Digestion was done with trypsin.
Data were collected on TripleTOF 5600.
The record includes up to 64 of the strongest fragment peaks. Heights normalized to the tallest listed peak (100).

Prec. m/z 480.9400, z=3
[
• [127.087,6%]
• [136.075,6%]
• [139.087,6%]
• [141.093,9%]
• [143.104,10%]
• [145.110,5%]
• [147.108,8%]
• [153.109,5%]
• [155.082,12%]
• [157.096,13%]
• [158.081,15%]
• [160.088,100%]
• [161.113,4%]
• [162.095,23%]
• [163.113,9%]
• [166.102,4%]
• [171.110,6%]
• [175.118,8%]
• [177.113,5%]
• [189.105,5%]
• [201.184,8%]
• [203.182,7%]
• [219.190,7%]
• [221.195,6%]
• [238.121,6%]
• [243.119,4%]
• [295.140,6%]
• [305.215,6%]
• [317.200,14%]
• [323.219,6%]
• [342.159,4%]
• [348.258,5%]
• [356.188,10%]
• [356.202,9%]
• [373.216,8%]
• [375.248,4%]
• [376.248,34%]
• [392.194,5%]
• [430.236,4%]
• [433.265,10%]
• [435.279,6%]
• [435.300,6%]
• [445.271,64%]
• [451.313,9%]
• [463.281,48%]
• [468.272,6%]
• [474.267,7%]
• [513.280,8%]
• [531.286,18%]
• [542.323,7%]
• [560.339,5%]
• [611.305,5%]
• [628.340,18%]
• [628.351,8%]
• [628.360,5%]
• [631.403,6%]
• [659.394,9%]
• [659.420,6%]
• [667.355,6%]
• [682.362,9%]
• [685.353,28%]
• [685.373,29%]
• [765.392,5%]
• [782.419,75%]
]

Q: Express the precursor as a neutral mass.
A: Result 1439.798 Da; calc: (m/z − 1.00728) × 3.

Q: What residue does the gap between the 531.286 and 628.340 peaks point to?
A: The peaks are 97.054 apart, matching proline (P) with residue mass 97.053.

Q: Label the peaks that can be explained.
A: y1 +R at 175.118 | y3 +PT at 373.216 | y4 +T at 474.267 | y5 +G at 531.286 | y6 +P at 628.340 | y7 +G at 685.353 | y8 +P at 782.419 | b1 +(itraq8)-A at 376.248 | b2 +S at 463.281 | b3 +P at 560.339 | b4 +V at 659.394 | y3-NH3 at 356.188 | y5-H2O at 513.280 | y6-NH3 at 611.305 | y7-H2O at 667.355 | y8-NH3 at 765.392 | b2-H2O at 445.271 | b3-H2O at 542.323 | a1 at 348.258 | a2 at 435.279 | a4 at 631.403 | int PG-CO at 127.087 | int PG at 155.082

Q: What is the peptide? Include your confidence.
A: (itraq8)-ASPVPGPGTPTR
Estimated probability: 0.99

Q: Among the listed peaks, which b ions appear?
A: b1, b2, b3 and b4.

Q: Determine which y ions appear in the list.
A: y1, y3, y4, y5, y6, y7 and y8.

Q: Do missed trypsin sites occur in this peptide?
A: No, none.

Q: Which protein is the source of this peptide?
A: TBC1 domain family member 10B (Tbc1d10b, Q8BHL3), residues 128 to 139.